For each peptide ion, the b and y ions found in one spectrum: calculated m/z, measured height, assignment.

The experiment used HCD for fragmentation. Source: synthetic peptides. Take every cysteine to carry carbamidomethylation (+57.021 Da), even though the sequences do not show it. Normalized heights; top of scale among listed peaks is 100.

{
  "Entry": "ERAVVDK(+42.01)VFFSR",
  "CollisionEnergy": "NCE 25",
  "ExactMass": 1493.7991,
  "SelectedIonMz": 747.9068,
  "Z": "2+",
  "mz": [175.119, 286.151, 670.352, 683.385, 825.462, 939.526, 940.489, 1039.557, 1086.594, 1209.663, 1233.663, 1320.695],
  "height": [9, 5, 63, 100, 64, 3, 10, 4, 5, 15, 5, 4],
  "annotation": ["y1+", "b2+", "b6+", "y11++", "y6+", "b8+", "y7+", "y8+", "b9+", "y10+", "b10+", "b11+"]
}

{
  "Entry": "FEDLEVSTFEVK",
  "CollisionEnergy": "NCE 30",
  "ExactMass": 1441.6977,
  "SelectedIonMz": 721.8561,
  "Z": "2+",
  "mz": [147.113, 246.181, 277.118, 375.224, 392.145, 505.229, 522.292, 623.340, 634.272, 710.372, 733.340, 809.440, 921.420, 938.483, 1051.567, 1166.594, 1295.637],
  "height": [8, 14, 65, 9, 100, 11, 11, 14, 12, 71, 4, 77, 6, 78, 30, 83, 10],
  "annotation": ["y1+", "y2+", "b2+", "y3+", "b3+", "b4+", "y4+", "y5+", "b5+", "y6+", "b6+", "y7+", "b8+", "y8+", "y9+", "y10+", "y11+"]
}

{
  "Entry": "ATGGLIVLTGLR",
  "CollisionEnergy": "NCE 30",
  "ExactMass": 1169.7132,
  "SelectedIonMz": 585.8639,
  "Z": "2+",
  "mz": [173.092, 175.119, 287.135, 288.203, 345.224, 386.258, 400.219, 446.272, 513.303, 559.356, 612.372, 658.425, 771.509, 884.593, 941.614, 998.636],
  "height": [19, 4, 15, 2, 13, 1, 26, 23, 9, 48, 3, 100, 84, 12, 11, 47],
  "annotation": ["b2+", "y1+", "b4+", "y2+", "y3+", "y7++", "b5+", "y4+", "b6+", "y5+", "b7+", "y6+", "y7+", "y8+", "y9+", "y10+"]
}

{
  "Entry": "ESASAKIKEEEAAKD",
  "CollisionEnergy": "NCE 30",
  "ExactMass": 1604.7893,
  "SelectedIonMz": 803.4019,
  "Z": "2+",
  "mz": [262.140, 288.119, 333.177, 404.214, 659.846, 662.299, 672.836, 687.367, 695.365, 736.883, 738.881, 791.342, 919.437, 1032.521, 1160.616, 1202.590, 1273.627, 1344.664],
  "height": [82, 11, 25, 19, 15, 16, 22, 36, 23, 100, 26, 17, 42, 40, 20, 19, 21, 44],
  "annotation": ["y2+", "b3+", "y3+", "y4+", "y12++", "y6+", "b13++", "b7+", "y13++", "b14++", "y14++", "y7+", "y8+", "y9+", "y10+", "b11+", "b12+", "b13+"]
}

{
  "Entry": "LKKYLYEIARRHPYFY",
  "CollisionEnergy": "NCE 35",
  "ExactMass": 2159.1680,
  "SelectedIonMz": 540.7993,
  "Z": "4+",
  "mz": [182.081, 242.186, 323.718, 329.150, 370.281, 405.250, 451.235, 533.345, 555.286, 589.266, 611.349, 611.828, 640.337, 646.429, 660.372, 676.349, 683.035, 757.881, 814.423, 882.426, 895.954, 960.002],
  "height": [51, 18, 3, 16, 3, 6, 9, 21, 12, 6, 16, 55, 12, 5, 8, 100, 24, 92, 44, 4, 81, 38],
  "annotation": ["y1+", "b2+", "b5++", "y2+", "b3+", "b6++", "y10+++", "b4+", "y8++", "y4+", "b14+++", "y9++", "y14+++", "b5+", "b15+++", "y10++", "y15+++", "y11++", "y12++", "y6+", "y13++", "y14++"]
}

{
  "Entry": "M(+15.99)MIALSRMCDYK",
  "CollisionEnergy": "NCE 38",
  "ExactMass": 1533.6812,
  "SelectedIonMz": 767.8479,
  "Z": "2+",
  "mz": [147.113, 279.083, 310.176, 392.167, 425.203, 463.204, 536.749, 585.234, 716.274, 872.375, 959.407, 1072.491, 1143.529, 1225.520, 1256.613, 1387.653],
  "height": [80, 100, 86, 28, 12, 11, 7, 9, 10, 9, 34, 49, 89, 21, 52, 7],
  "annotation": ["y1+", "b2+", "y2+", "b3+", "y3+", "b4+", "y8++", "y4+", "y5+", "y6+", "y7+", "y8+", "y9+", "b10+", "y10+", "y11+"]
}

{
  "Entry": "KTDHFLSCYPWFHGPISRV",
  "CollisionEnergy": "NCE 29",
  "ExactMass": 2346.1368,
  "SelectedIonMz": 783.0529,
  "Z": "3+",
  "mz": [118.086, 345.177, 383.222, 456.756, 482.236, 571.356, 576.761, 598.322, 625.287, 628.378, 718.327, 742.388, 759.869, 765.437, 791.861, 803.385, 859.927, 888.901, 912.505, 933.461, 989.451, 1001.991, 1098.584, 1152.514, 1195.637],
  "height": [14, 14, 57, 21, 21, 29, 14, 43, 21, 100, 7, 14, 14, 86, 14, 14, 21, 14, 36, 21, 7, 14, 21, 21, 29],
  "annotation": ["y1+", "b3+", "y7++", "y8++", "b4+", "y5+", "b9++", "y10++", "b10++", "y6+", "b11++", "b6+", "y12++", "y7+", "b12++", "y13++", "y14++", "b14++", "y8+", "y15++", "b8+", "y16++", "y9+", "b9+", "y10+"]
}

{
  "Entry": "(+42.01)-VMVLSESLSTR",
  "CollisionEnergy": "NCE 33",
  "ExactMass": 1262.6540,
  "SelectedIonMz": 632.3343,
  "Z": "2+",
  "mz": [175.119, 273.127, 276.167, 363.199, 372.195, 476.283, 485.279, 563.315, 692.357, 779.389, 892.473, 991.542, 1122.582],
  "height": [11, 92, 5, 12, 58, 8, 10, 25, 21, 100, 97, 20, 3],
  "annotation": ["y1+", "b2+", "y2+", "y3+", "b3+", "y4+", "b4+", "y5+", "y6+", "y7+", "y8+", "y9+", "y10+"]
}

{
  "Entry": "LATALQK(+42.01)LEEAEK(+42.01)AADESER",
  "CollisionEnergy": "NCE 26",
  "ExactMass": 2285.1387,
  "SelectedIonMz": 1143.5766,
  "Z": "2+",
  "mz": [175.119, 357.213, 391.194, 470.297, 520.236, 635.263, 706.300, 768.461, 777.337, 881.545, 947.443, 1010.588, 1076.485, 1139.631, 1147.523, 1210.668, 1276.565, 1405.608, 1518.692, 1688.797, 1816.856],
  "height": [34, 11, 13, 11, 10, 35, 62, 59, 58, 29, 55, 31, 56, 13, 84, 14, 55, 98, 66, 100, 12],
  "annotation": ["y1+", "b4+", "y3+", "b5+", "y4+", "y5+", "y6+", "b7+", "y7+", "b8+", "y8+", "b9+", "y9+", "b10+", "y10+", "b11+", "y11+", "y12+", "y13+", "y14+", "y15+"]
}